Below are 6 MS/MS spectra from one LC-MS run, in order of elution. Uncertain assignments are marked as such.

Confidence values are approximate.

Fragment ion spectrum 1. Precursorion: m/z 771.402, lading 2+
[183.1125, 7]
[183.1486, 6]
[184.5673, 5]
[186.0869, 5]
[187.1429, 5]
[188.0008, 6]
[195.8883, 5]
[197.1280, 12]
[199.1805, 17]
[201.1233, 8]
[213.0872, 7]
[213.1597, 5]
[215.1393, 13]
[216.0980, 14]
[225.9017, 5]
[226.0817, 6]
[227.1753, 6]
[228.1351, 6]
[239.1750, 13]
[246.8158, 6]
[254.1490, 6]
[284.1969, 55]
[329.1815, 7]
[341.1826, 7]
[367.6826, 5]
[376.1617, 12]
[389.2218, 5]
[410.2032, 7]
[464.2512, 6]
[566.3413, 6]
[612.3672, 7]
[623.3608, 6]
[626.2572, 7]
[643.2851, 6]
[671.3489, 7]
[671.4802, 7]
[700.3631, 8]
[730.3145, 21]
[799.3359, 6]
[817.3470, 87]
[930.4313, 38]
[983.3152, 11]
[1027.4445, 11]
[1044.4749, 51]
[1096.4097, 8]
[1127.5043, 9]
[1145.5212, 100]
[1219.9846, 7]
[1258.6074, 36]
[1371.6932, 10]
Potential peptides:
#1 AVLLTNISSSYW[+31.9898]R (0.85)
Backbone bonds with an ion: 8 of 12
Neutral mass: 1540.789 Da
Peak identities:
[183.1125, 7] "internal IS-H2O"
[183.1486, 6] "none"
[184.5673, 5] "none"
[186.0869, 5] "none"
[187.1429, 5] "internal LT-CO"
[188.0008, 6] "none"
[195.8883, 5] "none"
[197.1280, 12] "internal LT-H2O"
[199.1805, 17] "internal LL-CO"
[201.1233, 8] "internal IS"
[213.0872, 7] "none"
[213.1597, 5] "internal VL"
[215.1393, 13] "internal LT"
[216.0980, 14] "internal TN"
[225.9017, 5] "none"
[226.0817, 6] "none"
[227.1753, 6] "internal LL"
[228.1351, 6] "internal NI"
[239.1750, 13] "none"
[246.8158, 6] "none"
[254.1490, 6] "none"
[284.1969, 55] "b_3"
[329.1815, 7] "internal LTN"
[341.1826, 7] "none"
[367.6826, 5] "none"
[376.1617, 12] "y_2-NH3"
[389.2218, 5] "none"
[410.2032, 7] "none"
[464.2512, 6] "none"
[566.3413, 6] "none"
[612.3672, 7] "b_6"
[623.3608, 6] "none"
[626.2572, 7] "y_4-NH3"
[643.2851, 6] "y_4"
[671.3489, 7] "none"
[671.4802, 7] "none"
[700.3631, 8] "none"
[730.3145, 21] "y_5"
[799.3359, 6] "y_6-H2O"
[817.3470, 87] "y_6"
[930.4313, 38] "y_7"
[983.3152, 11] "none"
[1027.4445, 11] "y_8-NH3"
[1044.4749, 51] "y_8"
[1096.4097, 8] "none"
[1127.5043, 9] "y_9-H2O"
[1145.5212, 100] "y_9"
[1219.9846, 7] "none"
[1258.6074, 36] "y_10"
[1371.6932, 10] "y_11"

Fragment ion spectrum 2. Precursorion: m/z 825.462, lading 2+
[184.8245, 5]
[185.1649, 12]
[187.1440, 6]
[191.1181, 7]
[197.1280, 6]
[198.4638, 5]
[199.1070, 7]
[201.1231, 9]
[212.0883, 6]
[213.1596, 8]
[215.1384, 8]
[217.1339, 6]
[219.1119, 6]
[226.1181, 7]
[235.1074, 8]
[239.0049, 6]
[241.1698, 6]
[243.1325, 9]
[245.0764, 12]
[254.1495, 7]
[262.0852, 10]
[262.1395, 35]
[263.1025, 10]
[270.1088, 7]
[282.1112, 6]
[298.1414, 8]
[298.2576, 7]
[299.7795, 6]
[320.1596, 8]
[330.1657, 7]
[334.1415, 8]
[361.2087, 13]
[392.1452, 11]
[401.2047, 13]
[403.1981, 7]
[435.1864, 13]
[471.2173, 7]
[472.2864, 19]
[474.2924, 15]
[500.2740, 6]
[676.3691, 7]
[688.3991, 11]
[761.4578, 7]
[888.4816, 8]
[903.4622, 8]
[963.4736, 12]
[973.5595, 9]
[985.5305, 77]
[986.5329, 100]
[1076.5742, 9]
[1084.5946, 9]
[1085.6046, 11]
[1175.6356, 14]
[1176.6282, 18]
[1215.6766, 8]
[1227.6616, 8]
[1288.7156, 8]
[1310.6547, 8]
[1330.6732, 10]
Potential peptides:
#1 KFASELGTELVIVDK isolated at M+1 (0.99)
Backbone bonds with an ion: 7 of 14
Neutral mass: 1648.909 Da (M+1 peak)
Peak identities:
[184.8245, 5] "none"
[185.1649, 12] "none"
[187.1440, 6] "none"
[191.1181, 7] "none"
[197.1280, 6] "none"
[198.4638, 5] "none"
[199.1070, 7] "none"
[201.1231, 9] "none"
[212.0883, 6] "none"
[213.1596, 8] "none"
[215.1384, 8] "none"
[217.1339, 6] "none"
[219.1119, 6] "none"
[226.1181, 7] "none"
[235.1074, 8] "none"
[239.0049, 6] "none"
[241.1698, 6] "none"
[243.1325, 9] "none"
[245.0764, 12] "none"
[254.1495, 7] "none"
[262.0852, 10] "none"
[262.1395, 35] "y_2"
[263.1025, 10] "none"
[270.1088, 7] "none"
[282.1112, 6] "none"
[298.1414, 8] "none"
[298.2576, 7] "none"
[299.7795, 6] "none"
[320.1596, 8] "none"
[330.1657, 7] "none"
[334.1415, 8] "none"
[361.2087, 13] "y_3"
[392.1452, 11] "none"
[401.2047, 13] "none"
[403.1981, 7] "none"
[435.1864, 13] "none"
[471.2173, 7] "none"
[472.2864, 19] "none"
[474.2924, 15] "y_4"
[500.2740, 6] "none"
[676.3691, 7] "b_6"
[688.3991, 11] "none"
[761.4578, 7] "none"
[888.4816, 8] "none"
[903.4622, 8] "none"
[963.4736, 12] "b_9"
[973.5595, 9] "y_9"
[985.5305, 77] "none"
[986.5329, 100] "none"
[1076.5742, 9] "b_10"
[1084.5946, 9] "none"
[1085.6046, 11] "none"
[1175.6356, 14] "b_11"
[1176.6282, 18] "none"
[1215.6766, 8] "y_11"
[1227.6616, 8] "none"
[1288.7156, 8] "b_12"
[1310.6547, 8] "none"
[1330.6732, 10] "none"

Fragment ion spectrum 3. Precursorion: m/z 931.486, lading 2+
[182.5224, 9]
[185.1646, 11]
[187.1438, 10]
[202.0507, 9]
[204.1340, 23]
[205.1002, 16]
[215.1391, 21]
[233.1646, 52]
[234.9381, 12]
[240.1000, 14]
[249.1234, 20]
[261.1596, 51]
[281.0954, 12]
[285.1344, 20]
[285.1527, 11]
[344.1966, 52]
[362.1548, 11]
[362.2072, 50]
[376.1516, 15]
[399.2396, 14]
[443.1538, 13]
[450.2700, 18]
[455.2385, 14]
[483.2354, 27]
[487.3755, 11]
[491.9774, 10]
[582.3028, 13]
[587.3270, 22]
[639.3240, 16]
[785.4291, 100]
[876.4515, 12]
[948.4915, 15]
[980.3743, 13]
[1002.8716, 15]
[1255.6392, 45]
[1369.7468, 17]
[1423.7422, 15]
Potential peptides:
#1 LFTMLGENGIPTHFVGK isolated at M+1 (0.90)
Backbone bonds with an ion: 7 of 16
Neutral mass: 1860.957 Da (M+1 peak)
Peak identities:
[182.5224, 9] "none"
[185.1646, 11] "none"
[187.1438, 10] "none"
[202.0507, 9] "none"
[204.1340, 23] "y_2"
[205.1002, 16] "none"
[215.1391, 21] "none"
[233.1646, 52] "a_2"
[234.9381, 12] "none"
[240.1000, 14] "none"
[249.1234, 20] "internal FT"
[261.1596, 51] "b_2"
[281.0954, 12] "none"
[285.1344, 20] "internal HF"
[285.1527, 11] "internal NGI"
[344.1966, 52] "b_3-H2O"
[362.1548, 11] "none"
[362.2072, 50] "b_3"
[376.1516, 15] "none"
[399.2396, 14] "none"
[443.1538, 13] "none"
[450.2700, 18] "y_4"
[455.2385, 14] "none"
[483.2354, 27] "internal PTHF"
[487.3755, 11] "none"
[491.9774, 10] "none"
[582.3028, 13] "internal PTHFV"
[587.3270, 22] "y_5"
[639.3240, 16] "internal PTHFVG"
[785.4291, 100] "y_7"
[876.4515, 12] "none"
[948.4915, 15] "none"
[980.3743, 13] "none"
[1002.8716, 15] "none"
[1255.6392, 45] "y_12"
[1369.7468, 17] "none"
[1423.7422, 15] "none"

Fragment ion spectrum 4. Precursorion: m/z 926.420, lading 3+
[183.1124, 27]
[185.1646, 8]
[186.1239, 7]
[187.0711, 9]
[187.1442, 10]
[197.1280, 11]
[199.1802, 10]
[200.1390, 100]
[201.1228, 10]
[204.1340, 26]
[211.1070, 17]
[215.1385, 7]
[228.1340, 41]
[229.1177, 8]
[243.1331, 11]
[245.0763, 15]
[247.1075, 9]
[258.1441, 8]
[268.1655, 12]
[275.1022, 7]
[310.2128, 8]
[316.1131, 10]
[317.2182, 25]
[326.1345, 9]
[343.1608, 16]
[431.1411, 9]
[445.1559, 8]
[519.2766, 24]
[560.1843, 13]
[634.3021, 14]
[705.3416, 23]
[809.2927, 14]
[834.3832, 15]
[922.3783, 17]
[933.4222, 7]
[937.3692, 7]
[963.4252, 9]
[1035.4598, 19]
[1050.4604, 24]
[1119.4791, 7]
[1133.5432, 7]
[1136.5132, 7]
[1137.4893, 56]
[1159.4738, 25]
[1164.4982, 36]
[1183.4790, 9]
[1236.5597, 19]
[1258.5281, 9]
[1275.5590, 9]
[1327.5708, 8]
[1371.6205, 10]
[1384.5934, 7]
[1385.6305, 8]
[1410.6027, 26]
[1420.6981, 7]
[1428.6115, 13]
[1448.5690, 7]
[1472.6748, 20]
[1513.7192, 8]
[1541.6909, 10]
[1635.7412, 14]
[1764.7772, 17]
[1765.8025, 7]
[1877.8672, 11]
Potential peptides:
#1 NLDAEDEIIEYTLVSSEEADSDLGK + a sodium ion in place of a proton (+21.982 Da) (site open) (0.90)
Neutral mass: 2776.238 Da
Peak identities:
[183.1124, 27] "none"
[185.1646, 8] "none"
[186.1239, 7] "y_2-H2O"
[187.0711, 9] "internal DA"
[187.1442, 10] "internal TL-CO"
[197.1280, 11] "internal TL-H2O"
[199.1802, 10] "none"
[200.1390, 100] "a_2"
[201.1228, 10] "internal LD-CO"
[204.1340, 26] "y_2"
[211.1070, 17] "b_2-NH3"
[215.1385, 7] "internal TL"
[228.1340, 41] "b_2"
[229.1177, 8] "internal LD"
[243.1331, 11] "internal EI"
[245.0763, 15] "internal ED"
[247.1075, 9] "none"
[258.1441, 8] "none"
[268.1655, 12] "none"
[275.1022, 7] "none"
[310.2128, 8] "none"
[316.1131, 10] "internal DAE"
[317.2182, 25] "y_3"
[326.1345, 9] "b_3-NH3"
[343.1608, 16] "b_3"
[431.1411, 9] "internal DAED"
[445.1559, 8] "internal AEDE"
[519.2766, 24] "y_5"
[560.1843, 13] "none"
[634.3021, 14] "y_6"
[705.3416, 23] "y_7"
[809.2927, 14] "none"
[834.3832, 15] "y_8"
[922.3783, 17] "none"
[933.4222, 7] "none"
[937.3692, 7] "none"
[963.4252, 9] "y_9"
[1035.4598, 19] "none"
[1050.4604, 24] "y_10"
[1119.4791, 7] "y_11-H2O"
[1133.5432, 7] "none"
[1136.5132, 7] "a_10"
[1137.4893, 56] "y_11"
[1159.4738, 25] "none"
[1164.4982, 36] "b_10"
[1183.4790, 9] "none"
[1236.5597, 19] "y_12"
[1258.5281, 9] "none"
[1275.5590, 9] "y_23 2+"
[1327.5708, 8] "b_11"
[1371.6205, 10] "none"
[1384.5934, 7] "none"
[1385.6305, 8] "none"
[1410.6027, 26] "b_12-H2O"
[1420.6981, 7] "none"
[1428.6115, 13] "b_12"
[1448.5690, 7] "none"
[1472.6748, 20] "none"
[1513.7192, 8] "none"
[1541.6909, 10] "b_13"
[1635.7412, 14] "none"
[1764.7772, 17] "y_16"
[1765.8025, 7] "none"
[1877.8672, 11] "y_17"

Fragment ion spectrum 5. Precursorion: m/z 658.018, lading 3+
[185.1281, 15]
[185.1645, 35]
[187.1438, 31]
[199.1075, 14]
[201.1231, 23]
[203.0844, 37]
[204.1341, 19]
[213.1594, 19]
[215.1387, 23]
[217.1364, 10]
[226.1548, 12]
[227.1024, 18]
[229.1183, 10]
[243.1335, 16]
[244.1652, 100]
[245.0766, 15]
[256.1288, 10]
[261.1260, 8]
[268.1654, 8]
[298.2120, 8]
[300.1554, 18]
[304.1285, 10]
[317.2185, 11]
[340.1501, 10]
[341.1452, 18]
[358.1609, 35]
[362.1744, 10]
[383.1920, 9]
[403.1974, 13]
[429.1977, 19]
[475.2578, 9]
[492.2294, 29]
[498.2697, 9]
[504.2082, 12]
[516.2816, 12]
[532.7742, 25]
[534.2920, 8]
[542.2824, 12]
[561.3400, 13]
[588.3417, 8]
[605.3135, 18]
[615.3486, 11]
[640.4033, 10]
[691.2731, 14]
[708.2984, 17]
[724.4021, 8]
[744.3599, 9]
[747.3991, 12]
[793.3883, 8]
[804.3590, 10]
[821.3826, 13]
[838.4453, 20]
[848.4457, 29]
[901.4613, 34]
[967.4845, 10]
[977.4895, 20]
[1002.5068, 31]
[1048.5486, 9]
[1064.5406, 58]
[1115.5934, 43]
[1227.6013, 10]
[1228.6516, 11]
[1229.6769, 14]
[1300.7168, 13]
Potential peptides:
#1 AMLEDIAILTGGT[-18.0106]VISEEK (0.35)
Neutral mass: 1971.032 Da
Peak identities:
[185.1281, 15] "none"
[185.1645, 35] "none"
[187.1438, 31] "none"
[199.1075, 14] "none"
[201.1231, 23] "none"
[203.0844, 37] "b_2"
[204.1341, 19] "none"
[213.1594, 19] "none"
[215.1387, 23] "none"
[217.1364, 10] "none"
[226.1548, 12] "none"
[227.1024, 18] "none"
[229.1183, 10] "none"
[243.1335, 16] "none"
[244.1652, 100] "none"
[245.0766, 15] "none"
[256.1288, 10] "none"
[261.1260, 8] "none"
[268.1654, 8] "none"
[298.2120, 8] "none"
[300.1554, 18] "none"
[304.1285, 10] "none"
[317.2185, 11] "none"
[340.1501, 10] "none"
[341.1452, 18] "none"
[358.1609, 35] "none"
[362.1744, 10] "none"
[383.1920, 9] "none"
[403.1974, 13] "none"
[429.1977, 19] "none"
[475.2578, 9] "none"
[492.2294, 29] "y_4"
[498.2697, 9] "none"
[504.2082, 12] "none"
[516.2816, 12] "none"
[532.7742, 25] "none"
[534.2920, 8] "none"
[542.2824, 12] "none"
[561.3400, 13] "none"
[588.3417, 8] "none"
[605.3135, 18] "y_5"
[615.3486, 11] "none"
[640.4033, 10] "none"
[691.2731, 14] "none"
[708.2984, 17] "none"
[724.4021, 8] "none"
[744.3599, 9] "b_7"
[747.3991, 12] "none"
[793.3883, 8] "none"
[804.3590, 10] "none"
[821.3826, 13] "none"
[838.4453, 20] "none"
[848.4457, 29] "none"
[901.4613, 34] "y_9"
[967.4845, 10] "none"
[977.4895, 20] "none"
[1002.5068, 31] "y_10"
[1048.5486, 9] "none"
[1064.5406, 58] "none"
[1115.5934, 43] "y_11"
[1227.6013, 10] "none"
[1228.6516, 11] "none"
[1229.6769, 14] "none"
[1300.7168, 13] "none"

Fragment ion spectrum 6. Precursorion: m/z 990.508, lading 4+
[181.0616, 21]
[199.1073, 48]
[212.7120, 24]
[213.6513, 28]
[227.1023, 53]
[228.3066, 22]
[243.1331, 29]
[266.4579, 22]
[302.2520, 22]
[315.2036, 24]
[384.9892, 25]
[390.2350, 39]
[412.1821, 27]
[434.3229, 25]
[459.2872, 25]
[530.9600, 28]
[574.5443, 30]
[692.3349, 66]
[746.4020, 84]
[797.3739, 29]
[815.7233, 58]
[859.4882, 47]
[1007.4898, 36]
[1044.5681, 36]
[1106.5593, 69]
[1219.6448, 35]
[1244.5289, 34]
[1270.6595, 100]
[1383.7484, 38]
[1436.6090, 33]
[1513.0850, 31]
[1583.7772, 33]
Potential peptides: unknown
Neutral mass: 3958.003 Da

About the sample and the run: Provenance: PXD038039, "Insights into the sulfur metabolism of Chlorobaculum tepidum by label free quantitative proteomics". The sample is from Chlorobaculum tepidum TLS. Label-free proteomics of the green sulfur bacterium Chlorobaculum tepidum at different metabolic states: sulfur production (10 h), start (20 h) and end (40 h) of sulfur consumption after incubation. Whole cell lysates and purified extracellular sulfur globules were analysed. The protease here was trypsin. Fragment ions were generated by HCD.